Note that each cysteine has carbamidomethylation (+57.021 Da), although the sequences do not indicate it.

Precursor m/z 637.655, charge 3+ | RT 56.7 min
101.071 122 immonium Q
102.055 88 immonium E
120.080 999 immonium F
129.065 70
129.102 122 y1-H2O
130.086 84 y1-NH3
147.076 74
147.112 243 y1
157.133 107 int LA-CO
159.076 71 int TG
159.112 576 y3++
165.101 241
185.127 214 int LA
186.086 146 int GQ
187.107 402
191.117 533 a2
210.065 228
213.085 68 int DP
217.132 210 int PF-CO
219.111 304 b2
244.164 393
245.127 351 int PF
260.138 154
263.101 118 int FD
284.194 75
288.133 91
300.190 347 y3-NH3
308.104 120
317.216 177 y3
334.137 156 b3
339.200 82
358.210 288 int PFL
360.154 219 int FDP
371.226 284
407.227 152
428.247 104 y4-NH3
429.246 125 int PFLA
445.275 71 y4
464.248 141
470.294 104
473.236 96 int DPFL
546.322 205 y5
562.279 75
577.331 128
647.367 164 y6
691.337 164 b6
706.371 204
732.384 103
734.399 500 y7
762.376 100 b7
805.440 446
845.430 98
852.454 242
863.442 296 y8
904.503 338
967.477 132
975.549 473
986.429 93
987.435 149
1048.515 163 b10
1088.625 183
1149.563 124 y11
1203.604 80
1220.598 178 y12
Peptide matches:
1) AFDPFLATGQESTTQGLK, very strong
Modified residues: none
Matched intensity: 59%
Bond coverage: 11 of 17
Source protein: Uncharacterized protein LOC116290232 (LOC116290232, A0A6P8H9G2)
Precursor neutral mass: 1909.943 Da
Peptide ends: one end was not made by the enzyme
Order not shown by the fragments: A1-F2, P4-L6, T8-Q10, G16-L17

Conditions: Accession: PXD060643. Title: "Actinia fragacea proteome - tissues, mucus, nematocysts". Organism of origin: Actinia fragacea. Conditions of this sample: extract: SDT buffer protein extract, trypsin digest. The protein sample was treated with trypsin for digestion. MS instrument: Q Exactive HF.